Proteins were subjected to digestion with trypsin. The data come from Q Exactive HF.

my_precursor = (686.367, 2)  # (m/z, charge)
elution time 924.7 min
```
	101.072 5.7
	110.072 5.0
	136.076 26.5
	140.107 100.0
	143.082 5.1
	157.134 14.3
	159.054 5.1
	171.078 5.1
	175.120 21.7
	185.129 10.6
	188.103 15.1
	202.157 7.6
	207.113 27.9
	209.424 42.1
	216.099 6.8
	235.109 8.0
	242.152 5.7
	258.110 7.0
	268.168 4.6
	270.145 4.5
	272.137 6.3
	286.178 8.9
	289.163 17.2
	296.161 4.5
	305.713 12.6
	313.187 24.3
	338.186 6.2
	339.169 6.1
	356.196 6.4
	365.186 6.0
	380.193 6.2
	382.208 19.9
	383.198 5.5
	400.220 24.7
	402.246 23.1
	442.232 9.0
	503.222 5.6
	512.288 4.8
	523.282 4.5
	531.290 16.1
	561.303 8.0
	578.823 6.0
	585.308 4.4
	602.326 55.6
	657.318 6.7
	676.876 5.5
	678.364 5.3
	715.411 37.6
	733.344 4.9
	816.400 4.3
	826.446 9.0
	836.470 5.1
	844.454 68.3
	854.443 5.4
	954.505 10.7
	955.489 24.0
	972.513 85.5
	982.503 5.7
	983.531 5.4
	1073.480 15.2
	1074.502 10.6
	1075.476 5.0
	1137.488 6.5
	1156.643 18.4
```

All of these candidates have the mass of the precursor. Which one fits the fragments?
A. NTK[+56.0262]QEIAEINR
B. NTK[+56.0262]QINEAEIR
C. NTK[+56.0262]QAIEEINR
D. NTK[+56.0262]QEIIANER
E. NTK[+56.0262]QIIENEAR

Result: A, NTK[+56.0262]QEIAEINR. Matched b and y ions: 13 for A, 8 for B, 10 for C, 10 for D and 7 for E.

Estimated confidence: 90%
Assignments: 101.07: imm(Q), 157.13: int(IA-CO), 175.12: y1, 185.13: int(IA), 188.10: a2, 216.10: b2, 258.11: int(QE), 268.17: int(TK[+56.0262]-H2O), 272.14: y2-NH3, 286.18: int(TK[+56.0262]), 289.16: y2, 313.19: int(K[+56.0262]Q), 382.21: b3-H2O, 383.20: b3-NH3, 400.22: b3, 402.25: y3, 442.23: int(K[+56.0262]QE), 531.29: y4, 578.82: y9++, 602.33: y5, 657.32: b5, 715.41: y6, 826.45: y7-H2O, 844.45: y7, 954.51: y8-H2O, 955.49: y8-NH3, 972.51: y8, 1156.64: y9